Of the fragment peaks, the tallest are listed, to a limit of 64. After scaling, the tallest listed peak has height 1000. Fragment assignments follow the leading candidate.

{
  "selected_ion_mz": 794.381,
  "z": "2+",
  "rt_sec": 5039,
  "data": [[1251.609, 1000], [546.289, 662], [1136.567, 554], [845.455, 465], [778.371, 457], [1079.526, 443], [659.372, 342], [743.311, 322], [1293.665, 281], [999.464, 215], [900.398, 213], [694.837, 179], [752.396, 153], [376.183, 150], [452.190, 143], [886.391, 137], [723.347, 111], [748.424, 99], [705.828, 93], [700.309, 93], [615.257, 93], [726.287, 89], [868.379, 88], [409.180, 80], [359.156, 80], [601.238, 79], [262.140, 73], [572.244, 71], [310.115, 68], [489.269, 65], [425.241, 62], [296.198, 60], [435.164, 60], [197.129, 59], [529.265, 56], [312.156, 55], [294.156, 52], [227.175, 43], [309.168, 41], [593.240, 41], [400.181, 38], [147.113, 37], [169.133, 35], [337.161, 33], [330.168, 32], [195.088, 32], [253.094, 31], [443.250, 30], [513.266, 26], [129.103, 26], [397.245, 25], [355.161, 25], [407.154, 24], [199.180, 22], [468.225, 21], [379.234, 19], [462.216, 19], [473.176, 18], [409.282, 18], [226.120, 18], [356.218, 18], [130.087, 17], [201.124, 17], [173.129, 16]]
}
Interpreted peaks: 147.11 is y1 | 262.14 is y2 | 376.18 is y3 | 489.27 is y4 | 546.29 is y5 | 659.37 is y6 | 845.46 is y7 | 1136.57 is y9 | 1251.61 is y10 | 694.84 is y11²⁺ | 723.35 is y12²⁺ | 337.16 is b3 | 452.19 is b4 | 615.26 is b5 | 743.31 is b6 | 129.10 is y1-H2O | 130.09 is y1-NH3 | 359.16 is y3-NH3 | 529.27 is y5-NH3 | 726.29 is b6-NH3 | 309.17 is a3 | 195.09 is int. GH | 253.09 is int. HD | 310.12 is int. GHD | 400.18 is int. GLND | 407.15 is int. DYQ | 473.18 is int. GHDY | 593.24 is int. DYQW
Ranking: {"[Carbamyl]-VGHDYQWIGLNDK": 0.85}
Theoretical neutral mass: 1586.7478 Da | Intensity explained: 60% | Cleavages seen: 12 of 12 | Organism: Homo sapiens | Neutral mass: 1586.747 Da | Stretches of unproven order: none

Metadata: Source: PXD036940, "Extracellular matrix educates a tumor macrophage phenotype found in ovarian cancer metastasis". The specimen is from Homo sapiens. Sample conditions: clinical group: ovarian cancer metastasis; extract: ECM enrichment, urea solubilization, trypsin digest. Peptides were produced with trypsin as the protease. Instrument of acquisition: Q Exactive.